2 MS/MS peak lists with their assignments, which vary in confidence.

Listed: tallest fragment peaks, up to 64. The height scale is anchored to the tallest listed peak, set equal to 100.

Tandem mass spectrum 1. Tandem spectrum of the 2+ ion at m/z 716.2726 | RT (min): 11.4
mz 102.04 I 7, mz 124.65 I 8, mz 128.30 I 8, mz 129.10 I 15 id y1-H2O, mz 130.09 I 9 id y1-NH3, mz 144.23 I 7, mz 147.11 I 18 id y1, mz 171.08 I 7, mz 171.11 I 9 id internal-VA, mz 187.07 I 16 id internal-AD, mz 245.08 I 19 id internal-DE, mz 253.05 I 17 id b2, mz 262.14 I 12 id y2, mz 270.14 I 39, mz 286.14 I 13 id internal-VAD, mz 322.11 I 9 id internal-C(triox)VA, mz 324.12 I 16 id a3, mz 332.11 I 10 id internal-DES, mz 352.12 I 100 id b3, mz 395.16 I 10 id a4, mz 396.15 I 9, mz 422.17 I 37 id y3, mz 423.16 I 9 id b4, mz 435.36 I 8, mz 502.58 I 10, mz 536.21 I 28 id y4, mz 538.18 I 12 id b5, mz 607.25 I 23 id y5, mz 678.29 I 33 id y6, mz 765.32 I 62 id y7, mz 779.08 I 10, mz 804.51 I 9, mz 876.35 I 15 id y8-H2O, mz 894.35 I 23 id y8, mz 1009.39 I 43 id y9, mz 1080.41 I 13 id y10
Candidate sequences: {"TC(triox)VADESAANC(cam)DK": "fairly confident"}
Bonds covered: 11 of 12

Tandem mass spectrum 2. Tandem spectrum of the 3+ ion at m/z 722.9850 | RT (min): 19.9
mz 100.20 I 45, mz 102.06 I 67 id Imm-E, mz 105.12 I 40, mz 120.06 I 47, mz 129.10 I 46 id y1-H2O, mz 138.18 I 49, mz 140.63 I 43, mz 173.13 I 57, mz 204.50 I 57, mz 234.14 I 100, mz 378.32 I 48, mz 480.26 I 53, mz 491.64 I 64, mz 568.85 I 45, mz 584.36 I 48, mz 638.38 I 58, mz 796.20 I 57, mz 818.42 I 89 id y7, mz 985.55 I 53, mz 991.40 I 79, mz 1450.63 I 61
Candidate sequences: {"TAN(deam)DAIQDMLC(cam)DM(ox)EGLPQK": "doubtful", "TANDAIQ(deam)DMLC(cam)DM(ox)EGLPQK": "doubtful"}

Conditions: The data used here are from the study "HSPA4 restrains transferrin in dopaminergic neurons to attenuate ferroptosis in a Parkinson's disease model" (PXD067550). The study examines how the chaperone HSPA4 protects dopaminergic neurons from ferroptosis in Parkinson's disease models. A pull-down of HSPA4 followed by LC-MS/MS was used to identify its interaction partners, which include transferrin. Recorded for this sample: extract: pull-down proteins. The peptides result from digestion with trypsin. The peptide ions were fragmented by HCD; the mass spectrometer was Q Exactive.